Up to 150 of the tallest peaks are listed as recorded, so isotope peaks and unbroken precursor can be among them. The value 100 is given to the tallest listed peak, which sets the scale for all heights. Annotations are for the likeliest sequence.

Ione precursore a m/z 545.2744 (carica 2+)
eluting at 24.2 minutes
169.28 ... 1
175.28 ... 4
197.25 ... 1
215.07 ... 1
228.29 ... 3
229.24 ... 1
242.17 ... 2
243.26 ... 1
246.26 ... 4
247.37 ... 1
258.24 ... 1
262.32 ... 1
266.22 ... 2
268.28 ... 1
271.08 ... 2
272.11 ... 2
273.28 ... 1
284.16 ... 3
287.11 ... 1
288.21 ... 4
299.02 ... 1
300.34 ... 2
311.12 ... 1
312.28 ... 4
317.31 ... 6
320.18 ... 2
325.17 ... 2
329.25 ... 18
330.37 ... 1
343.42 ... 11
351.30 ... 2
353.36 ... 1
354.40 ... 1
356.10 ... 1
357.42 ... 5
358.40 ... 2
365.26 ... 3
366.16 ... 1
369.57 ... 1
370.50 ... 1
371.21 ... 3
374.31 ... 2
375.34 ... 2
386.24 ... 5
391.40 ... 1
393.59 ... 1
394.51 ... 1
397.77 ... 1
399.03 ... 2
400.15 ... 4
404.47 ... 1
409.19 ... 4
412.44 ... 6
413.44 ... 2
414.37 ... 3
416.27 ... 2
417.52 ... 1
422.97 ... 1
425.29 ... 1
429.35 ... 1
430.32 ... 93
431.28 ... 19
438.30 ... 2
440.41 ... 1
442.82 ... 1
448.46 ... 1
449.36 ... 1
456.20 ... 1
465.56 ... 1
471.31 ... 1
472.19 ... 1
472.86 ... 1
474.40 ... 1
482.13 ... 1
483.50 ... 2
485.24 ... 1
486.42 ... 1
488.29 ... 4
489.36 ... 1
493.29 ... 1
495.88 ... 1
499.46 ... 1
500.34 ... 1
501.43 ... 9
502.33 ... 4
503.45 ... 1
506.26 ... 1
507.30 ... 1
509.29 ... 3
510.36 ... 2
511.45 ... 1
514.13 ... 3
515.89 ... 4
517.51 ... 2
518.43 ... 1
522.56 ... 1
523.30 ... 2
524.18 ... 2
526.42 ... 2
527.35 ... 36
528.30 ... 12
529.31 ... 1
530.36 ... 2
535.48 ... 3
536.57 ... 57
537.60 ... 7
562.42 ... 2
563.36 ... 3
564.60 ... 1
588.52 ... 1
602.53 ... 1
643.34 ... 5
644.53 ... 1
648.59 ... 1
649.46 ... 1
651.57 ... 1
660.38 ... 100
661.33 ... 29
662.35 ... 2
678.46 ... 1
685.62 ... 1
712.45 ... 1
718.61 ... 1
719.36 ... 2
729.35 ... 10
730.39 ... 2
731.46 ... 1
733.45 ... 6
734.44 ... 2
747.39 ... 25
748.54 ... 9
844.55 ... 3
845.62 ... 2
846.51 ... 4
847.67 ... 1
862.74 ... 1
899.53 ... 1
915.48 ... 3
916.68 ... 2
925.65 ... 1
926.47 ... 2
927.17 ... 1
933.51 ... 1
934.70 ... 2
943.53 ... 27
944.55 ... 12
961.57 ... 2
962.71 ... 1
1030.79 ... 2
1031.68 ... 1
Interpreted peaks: y2 (246.26) | a3 (329.25) | y3 (343.42) | b3 (357.42) | b3 isotope (358.40) | y4 (430.32) | y4 isotope (431.28) | b4 (488.29) | b4 isotope (489.36) | b5-H2O (527.35) | p-H2O(2+) (536.57) | b6-NH3 (643.34) | b6-NH3 isotope (644.53) | b6 (660.38) | b6 isotope (661.33) | b7-H2O (729.35) | y7 (733.45) | y7 isotope (734.44) | b7 (747.39) | b7 isotope (748.54) | b9 (943.53) | b9 isotope (944.55)
Suggested sequence: RAEMGDSPVK
Assignment confidence: secure
Precursor error: +5.3 ppm | Share of listed intensity explained: 66% | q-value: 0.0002 | From protein: Septum site-determining protein MinD (BAE27_15065, A0A1E7YJ21) | Taxon: Acidithiobacillus caldus

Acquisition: Sample source (organism): Acidithiobacillus caldus. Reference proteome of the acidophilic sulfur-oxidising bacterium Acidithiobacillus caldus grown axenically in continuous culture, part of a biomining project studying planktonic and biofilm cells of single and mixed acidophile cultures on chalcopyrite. Sample conditions: strain: DSM 8584; genome: GCF_000175575.2; setting: axenic continuous culture, 38 °C; medium: Mackintosh basal salt medium with 5 mM potassium tetrathionate, pH 2.0. Protease: trypsin. The measurements used LTQ Orbitrap Elite as the mass spectrometer and CID for fragmentation. MS2 resolution: low (0.5 m/z tolerance).